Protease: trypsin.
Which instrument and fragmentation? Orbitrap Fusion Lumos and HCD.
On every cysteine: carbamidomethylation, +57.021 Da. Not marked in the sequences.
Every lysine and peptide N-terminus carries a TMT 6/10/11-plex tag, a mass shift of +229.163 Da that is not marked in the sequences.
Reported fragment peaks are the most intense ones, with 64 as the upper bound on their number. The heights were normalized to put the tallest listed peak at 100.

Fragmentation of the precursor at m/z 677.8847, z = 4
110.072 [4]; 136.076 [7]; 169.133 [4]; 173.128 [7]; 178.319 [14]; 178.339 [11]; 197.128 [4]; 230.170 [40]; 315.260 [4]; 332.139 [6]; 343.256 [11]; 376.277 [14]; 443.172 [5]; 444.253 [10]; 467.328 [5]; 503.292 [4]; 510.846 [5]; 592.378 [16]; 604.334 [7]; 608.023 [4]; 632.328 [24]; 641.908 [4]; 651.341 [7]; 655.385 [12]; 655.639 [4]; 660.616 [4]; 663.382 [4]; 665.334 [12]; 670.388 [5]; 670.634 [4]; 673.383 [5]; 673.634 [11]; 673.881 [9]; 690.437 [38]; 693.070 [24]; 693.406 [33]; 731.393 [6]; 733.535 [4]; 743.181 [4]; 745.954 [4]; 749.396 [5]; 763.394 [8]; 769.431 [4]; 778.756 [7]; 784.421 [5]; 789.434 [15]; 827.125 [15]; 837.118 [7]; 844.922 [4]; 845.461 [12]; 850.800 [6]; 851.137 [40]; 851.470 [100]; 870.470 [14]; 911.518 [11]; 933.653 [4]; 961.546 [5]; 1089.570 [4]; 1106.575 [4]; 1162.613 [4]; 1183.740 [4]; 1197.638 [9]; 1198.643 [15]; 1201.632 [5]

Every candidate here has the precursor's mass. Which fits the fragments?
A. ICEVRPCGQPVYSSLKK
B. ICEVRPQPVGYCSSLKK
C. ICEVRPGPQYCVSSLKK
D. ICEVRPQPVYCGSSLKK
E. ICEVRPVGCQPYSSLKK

Final answer: A, ICEVRPCGQPVYSSLKK. The matched b and y ions number 21 for A, 15 for B, 15 for C, 15 for D and 18 for E.

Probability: 99%
Assigned peaks: Imm-Y (136.08); cleaved tag (230.17); a1+ (315.26); b1+ (343.26); y1+ (376.28); internal PCGQ (443.17); b5++ (444.25); y4++ (467.33); b2+ (503.29); y5++ (510.85); y6++ (592.38); a3+ (604.33); y12+++ (608.02); b3+ (632.33); y7++ (641.91); b9++ (665.33); p-H2O++++ (673.38); p-NH3++++ (673.63); p-NH3++++ M+1 (673.88); y8++ (690.44); y14+++ (693.07); y14+++ M+1 (693.41); b4+ (731.39); y2+ (733.54); y9-NH3++ (745.95); b11++ (763.39); y16+++ (789.43); b12++ (844.92); b5-NH3+ (870.47); y12++ (911.52); y4+ (933.65); y6+ (1183.74)